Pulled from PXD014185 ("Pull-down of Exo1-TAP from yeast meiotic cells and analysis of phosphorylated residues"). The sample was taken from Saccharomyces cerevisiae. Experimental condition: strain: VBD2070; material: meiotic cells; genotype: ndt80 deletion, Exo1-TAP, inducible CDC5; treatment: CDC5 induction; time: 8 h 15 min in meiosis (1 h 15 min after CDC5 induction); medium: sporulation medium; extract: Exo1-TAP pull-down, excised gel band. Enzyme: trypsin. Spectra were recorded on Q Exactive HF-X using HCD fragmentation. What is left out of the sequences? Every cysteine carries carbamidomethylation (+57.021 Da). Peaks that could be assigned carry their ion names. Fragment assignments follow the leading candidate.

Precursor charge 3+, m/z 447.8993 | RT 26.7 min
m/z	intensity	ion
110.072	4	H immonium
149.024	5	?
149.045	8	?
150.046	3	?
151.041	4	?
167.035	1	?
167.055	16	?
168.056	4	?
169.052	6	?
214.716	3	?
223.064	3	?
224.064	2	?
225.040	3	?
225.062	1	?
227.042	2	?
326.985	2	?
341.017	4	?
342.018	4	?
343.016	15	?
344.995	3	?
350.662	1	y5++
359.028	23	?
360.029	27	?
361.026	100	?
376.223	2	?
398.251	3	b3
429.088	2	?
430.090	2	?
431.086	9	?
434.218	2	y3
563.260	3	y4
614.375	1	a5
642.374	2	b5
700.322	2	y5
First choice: LRQPFHECVR - 0.90
Theoretical neutral mass: 1340.6772 Da
Explained intensity: 7%
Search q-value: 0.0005
Protein match: Protein RED1 (RED1, P14291)
Residues: 301-310
Taxon: Saccharomyces cerevisiae
Precursor neutral mass: 1340.676 Da
Order taken from the database: L1-Q3, P4-F5, C8-R10